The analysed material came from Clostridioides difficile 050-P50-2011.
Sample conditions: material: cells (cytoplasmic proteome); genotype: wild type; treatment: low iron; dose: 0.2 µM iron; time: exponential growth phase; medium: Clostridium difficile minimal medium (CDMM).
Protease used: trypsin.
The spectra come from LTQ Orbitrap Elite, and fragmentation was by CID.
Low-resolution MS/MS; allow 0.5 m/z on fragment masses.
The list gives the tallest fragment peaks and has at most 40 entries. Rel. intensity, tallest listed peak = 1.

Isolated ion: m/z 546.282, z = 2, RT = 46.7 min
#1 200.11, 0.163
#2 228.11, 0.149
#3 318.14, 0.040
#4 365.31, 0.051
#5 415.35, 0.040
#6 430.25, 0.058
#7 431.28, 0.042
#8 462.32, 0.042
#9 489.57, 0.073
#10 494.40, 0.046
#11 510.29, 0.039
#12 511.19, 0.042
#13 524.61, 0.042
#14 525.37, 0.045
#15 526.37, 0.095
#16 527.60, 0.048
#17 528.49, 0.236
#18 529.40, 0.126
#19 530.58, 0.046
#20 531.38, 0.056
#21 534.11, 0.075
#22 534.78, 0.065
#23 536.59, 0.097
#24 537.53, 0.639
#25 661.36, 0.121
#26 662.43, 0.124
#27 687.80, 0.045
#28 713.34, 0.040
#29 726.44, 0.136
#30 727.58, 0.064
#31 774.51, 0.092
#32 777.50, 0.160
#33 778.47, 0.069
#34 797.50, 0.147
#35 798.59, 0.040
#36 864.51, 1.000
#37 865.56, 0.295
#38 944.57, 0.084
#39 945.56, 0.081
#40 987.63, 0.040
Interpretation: NLSDISDLSK
Assignment confidence: confident
Mods: none; Molecular formula: C45H78N12O19; Calculated mass: 1090.5506 Da; Matched intensity: 59%; Backbone bonds with an ion: 4 of 9; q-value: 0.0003; Residues whose order the peaks leave open: N1-L2, I5-S6, D7-K10
Labelled peaks:
mz,ion
200.11,a2
228.11,b2
430.25,b4
462.32,y4
525.37,b5-H2O
526.37,b5-NH3
531.38,y5-H2O
537.53,p-H2O++
662.43,y6
777.50,y7
778.47,y7 M+1
864.51,y8
865.56,y8 M+1